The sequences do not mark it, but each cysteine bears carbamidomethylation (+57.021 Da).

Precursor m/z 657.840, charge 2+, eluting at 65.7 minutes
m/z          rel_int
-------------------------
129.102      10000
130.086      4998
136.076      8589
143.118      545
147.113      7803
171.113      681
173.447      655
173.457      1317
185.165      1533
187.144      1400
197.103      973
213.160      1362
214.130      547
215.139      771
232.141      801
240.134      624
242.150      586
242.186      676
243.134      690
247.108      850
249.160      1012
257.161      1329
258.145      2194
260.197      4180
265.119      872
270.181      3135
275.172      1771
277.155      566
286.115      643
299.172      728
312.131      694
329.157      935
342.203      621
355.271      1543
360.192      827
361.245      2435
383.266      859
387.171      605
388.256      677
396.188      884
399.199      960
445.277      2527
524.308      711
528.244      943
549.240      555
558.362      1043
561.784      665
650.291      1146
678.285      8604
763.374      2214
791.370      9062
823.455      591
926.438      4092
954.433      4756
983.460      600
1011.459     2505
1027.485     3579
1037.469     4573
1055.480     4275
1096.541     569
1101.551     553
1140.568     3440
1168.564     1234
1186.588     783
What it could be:
#1 GRDYGELYTLK (near certain, 99%)
Mods: none; Molecular formula: C59H91N15O19; Monoisotopic mass: 1313.6616 Da; Cleavages seen: 9 of 10; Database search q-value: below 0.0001; Protein: Putative cob(I)yrinic acid a,c-diamide adenosyltransferase (cobO, D5RFR4); Location: 42-52; Protein's organism: Fusobacterium nucleatum; Precursor neutral mass: 1313.665 Da
Matched peaks:
  129.102 y1-H2O
  130.086 y1-NH3
  136.076 imm Y
  147.113 y1
  187.144 internal TL-CO
  197.103 b2-NH3
  214.130 b2
  215.139 internal TL
  242.186 y2-H2O
  243.134 internal EL
  247.108 internal YT-H2O
  249.160 internal LY-CO
  260.197 y2
  265.119 internal YT
  277.155 internal LY
  312.131 b3-NH3
  329.157 b3
  361.245 y3
  396.188 b7++
  524.308 y4
  528.244 b9++
  549.240 b5
  650.291 a6
  678.285 b6
  763.374 a7
  791.370 b7
  823.455 y7
  926.438 a8
  954.433 b8
  1027.485 a9
  1037.469 b9-H2O
  1055.480 b9
  1101.551 y9
  1140.568 a10
  1168.564 b10

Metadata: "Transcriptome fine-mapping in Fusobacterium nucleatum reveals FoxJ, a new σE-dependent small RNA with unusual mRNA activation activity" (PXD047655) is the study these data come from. Species of origin: Fusobacterium nucleatum subsp. nucleatum ATCC 23726. Recorded for this sample: strain: ATCC 23726; material: cells; genome: NZ_CP028109.1. For digestion, trypsin was used. Acquired on Orbitrap Fusion with HCD.